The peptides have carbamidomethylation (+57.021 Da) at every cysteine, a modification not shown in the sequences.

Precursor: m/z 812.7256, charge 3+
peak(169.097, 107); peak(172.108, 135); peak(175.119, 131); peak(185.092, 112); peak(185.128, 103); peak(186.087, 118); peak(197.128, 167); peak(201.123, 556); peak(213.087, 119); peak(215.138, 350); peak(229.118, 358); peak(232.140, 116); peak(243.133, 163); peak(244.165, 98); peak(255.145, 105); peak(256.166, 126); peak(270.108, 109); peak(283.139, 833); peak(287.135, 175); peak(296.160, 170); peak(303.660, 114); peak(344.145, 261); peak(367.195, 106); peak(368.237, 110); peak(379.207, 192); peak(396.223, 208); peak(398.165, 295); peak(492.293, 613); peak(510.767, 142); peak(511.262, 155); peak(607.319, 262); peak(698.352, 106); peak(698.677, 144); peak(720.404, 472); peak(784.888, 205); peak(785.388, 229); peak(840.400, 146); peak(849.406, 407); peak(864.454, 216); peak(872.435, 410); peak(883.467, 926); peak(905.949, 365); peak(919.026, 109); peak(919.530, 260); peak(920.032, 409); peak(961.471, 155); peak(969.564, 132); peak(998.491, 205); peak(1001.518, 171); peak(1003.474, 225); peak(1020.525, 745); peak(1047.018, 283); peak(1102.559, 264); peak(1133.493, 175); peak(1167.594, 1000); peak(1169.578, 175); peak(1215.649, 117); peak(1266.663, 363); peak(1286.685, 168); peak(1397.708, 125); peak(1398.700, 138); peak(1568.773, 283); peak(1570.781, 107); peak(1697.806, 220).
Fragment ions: 175.12 = y1 +R, 232.14 = y2 +G, 379.21 = y3 +F, 492.29 = y4 +I, 607.32 = y5 +D, 720.40 = y6 +L, 883.47 = y7 +Y, 1020.53 = y8 +H, 510.77 = y8++, 1167.59 = y9 +F, 1266.66 = y10 +V, 1397.71 = y11 +M, 1568.77 = y13 +GN, 784.89 = y13++, 1697.81 = y14 +E, 849.41 = y14++, 905.95 = y15++ +I, 998.49 = y17++ +GQ, 1047.02 = y18++ +P, 698.35 = y18+++, 229.12 = b2 +VE, 344.15 = b3 +D, 840.40 = y14-H2O++, 961.47 = y16-NH3++, 201.12 = a2, 185.09 = int DP-CO, 186.09 = int GQ, 213.09 = int DP, 215.14 = int IE-CO, 243.13 = int IE, 270.11 = int DPG, 283.14 = int PGQ, 396.22 = int PGQI, 398.17 = int DPGQ, 785.39 = y13++ isotope, 1398.70 = y11 isotope
Interpretation: VEDPGQIEGNMVFHYLDIFGR
ID confidence: 99%
Other contenders: -
Modified residues: none
Calculated monoisotopic mass: 2435.1580 Da
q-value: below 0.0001
Protein match: Tryptophan--tRNA ligase (trpS, Q8DRR1)
Order not fixed by the main ion series: V1-E2, G5-Q6, G9-N10

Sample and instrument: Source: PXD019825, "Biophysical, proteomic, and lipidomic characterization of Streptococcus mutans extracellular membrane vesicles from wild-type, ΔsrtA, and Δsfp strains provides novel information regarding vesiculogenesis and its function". The specimen is from Streptococcus mutans serotype C. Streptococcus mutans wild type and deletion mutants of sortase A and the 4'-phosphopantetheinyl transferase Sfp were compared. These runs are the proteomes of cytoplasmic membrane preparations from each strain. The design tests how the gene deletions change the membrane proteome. Experimental condition: material: cytoplasmic membrane; medium: Terleckyj defined medium; genotype: wild type. Protease used: trypsin. MS/MS acquired on Q Exactive HF.